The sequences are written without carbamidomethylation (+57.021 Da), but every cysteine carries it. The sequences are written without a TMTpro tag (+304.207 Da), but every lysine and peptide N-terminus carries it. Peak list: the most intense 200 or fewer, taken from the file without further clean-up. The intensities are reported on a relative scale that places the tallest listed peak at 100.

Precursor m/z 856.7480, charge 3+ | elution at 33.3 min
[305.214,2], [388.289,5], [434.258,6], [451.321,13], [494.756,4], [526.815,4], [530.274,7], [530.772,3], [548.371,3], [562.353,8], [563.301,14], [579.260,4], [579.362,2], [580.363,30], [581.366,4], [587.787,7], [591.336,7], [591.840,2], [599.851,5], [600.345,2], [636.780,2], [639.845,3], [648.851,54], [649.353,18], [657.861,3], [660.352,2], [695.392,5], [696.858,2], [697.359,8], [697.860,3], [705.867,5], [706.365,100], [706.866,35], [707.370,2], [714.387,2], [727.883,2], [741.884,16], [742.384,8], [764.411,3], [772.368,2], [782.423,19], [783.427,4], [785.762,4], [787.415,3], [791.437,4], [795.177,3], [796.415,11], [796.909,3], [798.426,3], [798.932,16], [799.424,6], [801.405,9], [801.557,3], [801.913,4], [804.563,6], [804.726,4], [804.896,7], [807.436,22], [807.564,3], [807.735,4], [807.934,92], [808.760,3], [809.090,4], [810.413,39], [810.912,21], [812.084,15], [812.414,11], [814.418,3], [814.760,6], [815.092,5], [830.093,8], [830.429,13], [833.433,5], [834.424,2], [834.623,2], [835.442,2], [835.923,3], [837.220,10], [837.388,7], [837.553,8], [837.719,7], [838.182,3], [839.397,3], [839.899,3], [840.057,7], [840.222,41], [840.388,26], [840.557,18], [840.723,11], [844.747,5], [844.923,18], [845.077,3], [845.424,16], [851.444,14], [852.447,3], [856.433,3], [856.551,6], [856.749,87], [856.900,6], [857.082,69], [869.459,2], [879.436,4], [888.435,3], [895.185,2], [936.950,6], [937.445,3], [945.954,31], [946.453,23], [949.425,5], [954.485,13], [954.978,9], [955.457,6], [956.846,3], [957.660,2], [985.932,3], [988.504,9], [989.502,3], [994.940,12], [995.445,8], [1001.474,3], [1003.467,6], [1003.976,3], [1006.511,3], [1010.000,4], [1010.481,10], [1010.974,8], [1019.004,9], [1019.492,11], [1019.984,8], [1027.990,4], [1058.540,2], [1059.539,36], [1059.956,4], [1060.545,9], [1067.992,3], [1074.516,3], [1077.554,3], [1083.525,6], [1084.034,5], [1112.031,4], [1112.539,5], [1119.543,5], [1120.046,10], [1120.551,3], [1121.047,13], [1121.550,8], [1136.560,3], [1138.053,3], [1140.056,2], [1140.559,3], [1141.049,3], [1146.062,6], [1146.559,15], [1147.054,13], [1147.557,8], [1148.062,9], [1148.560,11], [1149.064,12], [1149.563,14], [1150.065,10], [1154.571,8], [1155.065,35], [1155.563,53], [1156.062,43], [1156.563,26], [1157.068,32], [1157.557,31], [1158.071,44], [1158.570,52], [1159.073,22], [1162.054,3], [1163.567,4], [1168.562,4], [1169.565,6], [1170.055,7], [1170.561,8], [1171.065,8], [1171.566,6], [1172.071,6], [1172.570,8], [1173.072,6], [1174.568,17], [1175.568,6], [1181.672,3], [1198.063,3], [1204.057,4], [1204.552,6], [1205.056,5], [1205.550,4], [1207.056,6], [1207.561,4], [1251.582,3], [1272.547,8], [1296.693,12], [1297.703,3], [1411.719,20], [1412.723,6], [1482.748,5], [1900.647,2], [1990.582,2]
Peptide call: EEGKEDDAHS[Phospho]SDEK (high, 98%)
Mods: phosphorylation on S10; Calculated monoisotopic mass: 2567.2210 Da; Precursor error: +0.5 ppm; Intensity explained: 45%; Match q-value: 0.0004; From protein: Protein transport protein SEC7, putative (PF3D7_1442900, Q8IL42); Protein's organism: Plasmodium falciparum; Residues the ladder does not order: G3-K4
Interpreted peaks:
intact tag: 305.21
b1+: 434.26
y1+: 451.32
y6-H3PO4++: 494.76
b4++: 526.82
y7-H3PO4++: 530.27
y7-H3PO4++ isotope: 530.77
y2-H2O+: 562.35
b2+: 563.30
y7++: 579.26
y2+: 580.36
y2+ isotope: 581.37
y8-H3PO4++: 587.79
b5++: 591.34
b5++ isotope: 591.84
y8++: 636.78
b6-H2O++: 639.85
b6++: 648.85
b6++ isotope: 649.35
y3+: 695.39
b7-H2O++: 697.36
b7-H2O++ isotope: 697.86
b7++: 706.37
b7++ isotope: 706.87
b7++ 2nd isotope: 707.37
b8++: 741.88
b8++ isotope: 742.38
y4-H2O+: 764.41
y4+: 782.42
y4+ isotope: 783.43
b9-H2O++: 801.41
b9-H2O++ isotope: 801.91
b9++: 810.41
b9++ isotope: 810.91
b10-H3PO4++: 844.92
b10-H3PO4++ isotope: 845.42
y5-H3PO4+: 851.44
y5-H3PO4+ isotope: 852.45
parent+++: 856.75
parent+++ isotope: 857.08
b11-H3PO4++: 888.44
b12-H3PO4++: 945.95
b12-H3PO4++ isotope: 946.45
y5+: 949.43
y12-H3PO4++: 954.49
y12-H3PO4++ isotope: 954.98
b12-H2O++: 985.93
y6-H3PO4+: 988.50
y6-H3PO4+ isotope: 989.50
b12++: 994.94
b12++ isotope: 995.45
y12++: 1003.47
y12++ isotope: 1003.98
b13-H3PO4++: 1010.48
b13-H3PO4++ isotope: 1010.97
y13-H3PO4++: 1019.00
y7-H3PO4+: 1059.54
y7-H3PO4+ isotope: 1060.55
y13++: 1067.99
y8-H3PO4+: 1174.57
y8-H3PO4+ isotope: 1175.57
b5+: 1181.67
y8+: 1272.55
b6+: 1296.69
b6+ isotope: 1297.70
b7+: 1411.72
b7+ isotope: 1412.72
b8+: 1482.75

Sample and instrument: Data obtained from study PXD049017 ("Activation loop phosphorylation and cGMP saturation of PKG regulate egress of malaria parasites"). The specimen is from Plasmodium falciparum 3D7. Saponin-lysed schizonts, urea extraction, LysC/trypsin digestion, TMTpro 18-plex labelling, SMOAC (TiO2 and Fe-NTA) phosphopeptide enrichment, high-pH reversed-phase fractionation; nanoLC on 50 cm EASY-Spray column, Orbitrap DDA with HCD MS2 and SPS MS3. The sample was digested using trypsin. Note that the data were acquired on Orbitrap Eclipse with CID fragmentation.